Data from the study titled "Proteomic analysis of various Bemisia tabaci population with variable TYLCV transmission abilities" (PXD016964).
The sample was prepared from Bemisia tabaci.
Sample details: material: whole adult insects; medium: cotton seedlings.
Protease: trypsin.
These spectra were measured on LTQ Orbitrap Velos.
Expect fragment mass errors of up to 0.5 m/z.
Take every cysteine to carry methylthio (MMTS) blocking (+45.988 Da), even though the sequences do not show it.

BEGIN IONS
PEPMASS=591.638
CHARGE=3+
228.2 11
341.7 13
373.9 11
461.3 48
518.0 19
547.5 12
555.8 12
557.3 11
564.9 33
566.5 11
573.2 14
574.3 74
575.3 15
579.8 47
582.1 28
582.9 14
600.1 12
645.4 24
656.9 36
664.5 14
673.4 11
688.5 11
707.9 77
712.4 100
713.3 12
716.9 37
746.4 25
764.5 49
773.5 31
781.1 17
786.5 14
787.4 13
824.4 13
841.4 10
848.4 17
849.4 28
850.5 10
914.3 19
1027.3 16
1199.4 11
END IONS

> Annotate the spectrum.
| m/z | ion |
|---|---|
| 228.2 | b3 |
| 373.9 | y7^2 |
| 461.3 | y4 |
| 555.8 | b11-H2O^2 |
| 557.3 | b6 |
| 564.9 | b11^2 |
| 574.3 | y5 |
| 575.3 | y5+i |
| 645.4 | y6 |
| 656.9 | b13^2 |
| 664.5 | y12-H2O^2 |
| 673.4 | y12^2 |
| 707.9 | y13-H2O^2 |
| 716.9 | y13^2 |
| 746.4 | y7 |
| 764.5 | y14-H2O^2 |
| 773.5 | y14^2 |
| 841.4 | y8-H2O |
| 849.4 | y16-H2O^2 |
| 914.3 | b9 |
| 1027.3 | b10 |
| 1199.4 | b12 or y11-NH3 |

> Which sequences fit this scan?
GGIISEEDLLTALNDGR
Confidence: confident, 99%

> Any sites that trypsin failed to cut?
Missed cleavages: none.

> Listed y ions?
y4, y5, y6, y7, y12, y13 and y14.

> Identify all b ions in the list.
b3, b6, b9, b10, b11 and b13.